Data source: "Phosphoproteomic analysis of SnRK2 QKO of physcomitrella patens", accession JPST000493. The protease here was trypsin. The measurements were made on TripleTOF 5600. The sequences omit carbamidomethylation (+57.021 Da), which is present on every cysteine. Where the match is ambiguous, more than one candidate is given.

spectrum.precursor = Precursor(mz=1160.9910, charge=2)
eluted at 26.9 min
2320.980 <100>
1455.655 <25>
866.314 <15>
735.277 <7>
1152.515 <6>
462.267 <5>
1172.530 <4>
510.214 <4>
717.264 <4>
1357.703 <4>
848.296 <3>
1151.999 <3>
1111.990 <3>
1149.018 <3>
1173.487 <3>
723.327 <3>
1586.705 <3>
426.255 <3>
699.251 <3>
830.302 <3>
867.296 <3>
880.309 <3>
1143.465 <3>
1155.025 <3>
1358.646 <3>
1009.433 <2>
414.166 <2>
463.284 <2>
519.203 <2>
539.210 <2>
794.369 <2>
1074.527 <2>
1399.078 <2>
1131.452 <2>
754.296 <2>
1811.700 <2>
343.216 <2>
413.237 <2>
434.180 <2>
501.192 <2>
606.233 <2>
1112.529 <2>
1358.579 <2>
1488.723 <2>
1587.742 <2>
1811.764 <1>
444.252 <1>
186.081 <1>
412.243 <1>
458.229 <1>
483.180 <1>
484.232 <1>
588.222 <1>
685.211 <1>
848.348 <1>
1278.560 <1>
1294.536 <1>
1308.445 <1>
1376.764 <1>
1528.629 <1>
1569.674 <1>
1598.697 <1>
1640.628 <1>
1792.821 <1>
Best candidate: DTGASSSEMPSVYNTANVS[Phospho]PAR
Chance of being right: 0.90
Chemical formula: C91H146N27O40PS
Monoisotopic mass: 2319.9679 Da
Assignments:
343.216 y3
510.214 y4
723.327 y6
794.369 y7
1009.433 y9
1172.530 y10
1455.655 y13
1586.705 y14
519.203 b6
606.233 b7
735.277 b8
866.314 b9
1811.764 b18
1074.527 y10-98
1357.703 y13-98
1488.723 y14-98
1569.674 y14-17
414.166 b5-18
501.192 b6-18
588.222 b7-18
717.264 b8-18
848.296 b9-18
1131.452 b12-18
1294.536 b13-18
1111.990 p-98^2+
1151.999 p-18^2+
2320.980 p